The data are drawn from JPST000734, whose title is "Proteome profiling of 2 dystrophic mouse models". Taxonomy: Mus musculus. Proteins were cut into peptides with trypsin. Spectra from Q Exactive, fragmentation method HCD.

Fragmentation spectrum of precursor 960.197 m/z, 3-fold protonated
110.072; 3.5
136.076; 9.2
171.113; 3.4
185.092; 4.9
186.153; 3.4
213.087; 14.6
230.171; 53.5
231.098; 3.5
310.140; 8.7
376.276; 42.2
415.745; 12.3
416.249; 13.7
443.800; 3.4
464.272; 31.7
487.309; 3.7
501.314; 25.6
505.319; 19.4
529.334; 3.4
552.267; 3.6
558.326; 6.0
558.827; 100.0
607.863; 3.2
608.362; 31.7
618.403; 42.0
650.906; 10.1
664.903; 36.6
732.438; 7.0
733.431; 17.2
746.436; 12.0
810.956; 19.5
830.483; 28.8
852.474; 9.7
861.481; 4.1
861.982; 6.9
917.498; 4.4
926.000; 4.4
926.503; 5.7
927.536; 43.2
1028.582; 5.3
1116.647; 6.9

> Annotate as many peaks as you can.
- y_1 +K(tmt), 376.276
- y_2 +E, 505.319
- y_3 +L, 618.403
- y_4 +D, 733.431
- y_5 +P, 830.483
- y_5²⁺, 415.745
- y_6 +P, 927.536
- y_6²⁺, 464.272
- y_7 +T, 1028.582
- b_1 +(tmt)-W, 416.249
- b_2 +L, 529.334
- b_3²⁺ +K(tmt), 443.800
- b_4²⁺ +D, 501.314
- b_5 +D, 1116.647
- b_5²⁺, 558.827
- b_6²⁺ +V, 608.362
- b_7²⁺ +L, 664.903
- b_8²⁺ +Y, 746.436
- b_9²⁺ +E, 810.956
- b_10²⁺ +T, 861.481
- b_11²⁺ +E, 926.000
- y_2-H2O, 487.309
- b_10-H2O²⁺, 852.474
- int(PD-CO), 185.092
- int(PD), 213.087
- int(ET), 231.098
- int(PPD), 310.140
- int(PPDLE), 552.267
- imm Y, 136.076
- tag ion, 230.171
- b_10²⁺ isotope, 861.982
- b_11²⁺ isotope, 926.503

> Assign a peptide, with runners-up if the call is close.
(tmt)-WLK(tmt)DDVLYETETPPDLEK(tmt) - confident

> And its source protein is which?
Myomesin 2 (Myom2, Q14BI5), residues 1163 to 1180.